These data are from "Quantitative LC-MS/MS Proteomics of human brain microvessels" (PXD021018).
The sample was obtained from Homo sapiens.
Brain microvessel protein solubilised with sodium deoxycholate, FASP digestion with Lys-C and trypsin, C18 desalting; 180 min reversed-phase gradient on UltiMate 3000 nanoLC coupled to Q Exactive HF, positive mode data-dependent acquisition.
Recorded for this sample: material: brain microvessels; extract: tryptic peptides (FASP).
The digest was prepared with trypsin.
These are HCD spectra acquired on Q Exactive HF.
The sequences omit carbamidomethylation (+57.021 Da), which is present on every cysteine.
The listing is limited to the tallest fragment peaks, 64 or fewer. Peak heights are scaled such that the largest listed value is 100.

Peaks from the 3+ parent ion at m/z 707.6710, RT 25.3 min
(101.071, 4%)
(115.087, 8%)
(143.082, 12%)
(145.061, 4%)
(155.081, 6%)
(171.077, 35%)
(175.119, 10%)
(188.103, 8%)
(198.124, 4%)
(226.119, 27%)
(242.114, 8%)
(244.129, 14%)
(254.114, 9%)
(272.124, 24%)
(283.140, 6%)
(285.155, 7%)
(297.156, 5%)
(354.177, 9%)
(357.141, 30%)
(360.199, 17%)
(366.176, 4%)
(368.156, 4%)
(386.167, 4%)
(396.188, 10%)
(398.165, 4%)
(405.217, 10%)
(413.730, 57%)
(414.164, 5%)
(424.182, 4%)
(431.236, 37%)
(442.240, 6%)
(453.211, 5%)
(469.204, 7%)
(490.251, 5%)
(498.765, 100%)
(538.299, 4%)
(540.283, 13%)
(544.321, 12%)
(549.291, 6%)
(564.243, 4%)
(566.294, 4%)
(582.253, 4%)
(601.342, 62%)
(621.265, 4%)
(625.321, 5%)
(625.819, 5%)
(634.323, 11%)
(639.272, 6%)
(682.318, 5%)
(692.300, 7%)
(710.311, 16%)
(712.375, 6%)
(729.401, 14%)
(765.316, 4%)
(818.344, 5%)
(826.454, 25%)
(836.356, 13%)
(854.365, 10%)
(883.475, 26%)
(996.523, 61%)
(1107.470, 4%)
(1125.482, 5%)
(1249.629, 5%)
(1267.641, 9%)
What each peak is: 175.119 = y1 | 360.199 = y3 | 431.236 = y4 | 544.321 = y5 | 601.342 = y6 | 729.401 = y7 | 826.454 = y8 | 413.730 = y8++ | 883.475 = y9 | 442.240 = y9++ | 996.523 = y10 | 498.765 = y10++ | 549.291 = y11++ | 1267.641 = y13 | 634.323 = y13++ | 145.061 = b2 | 386.167 = b5 | 854.365 = b11 | 1125.482 = b14 | 712.375 = y7-NH3 | 405.217 = y8-NH3++ | 490.251 = y10-NH3++ | 540.283 = y11-H2O++ | 1249.629 = y13-H2O | 625.321 = y13-H2O++ | 368.156 = b5-H2O | 765.316 = b10-H2O | 836.356 = b11-H2O | 1107.470 = b14-H2O | 143.082 = int(P[Oxidation]G-CO) | 155.081 = int(GP) | 171.077 = int(P[Oxidation]G) | 198.124 = int(PQ-CO) | 226.119 = int(PQ) | 242.114 = int(P[Oxidation]GA) | 254.114 = int(P[Oxidation]GT-H2O) | 272.124 = int(P[Oxidation]GT) | 283.140 = int(GPQ) | 297.156 = int(PAGA) | 357.141 = int(P[Oxidation]GAD) | 396.188 = int(P[Oxidation]GPQ) | 414.164 = int(P[Oxidation]GADG) | 453.211 = int(P[Oxidation]GPQG) | 566.294 = int(P[Oxidation]GPQGI) | 101.071 = imm. Q | 625.819 = y13-H2O++ isotope
Proposed sequence: GSP[Oxidation]GADGPAGAP[Oxidation]GTP[Oxidation]GPQGIAGQR
Match probability: 45%
Precursor neutral mass: 2119.991 Da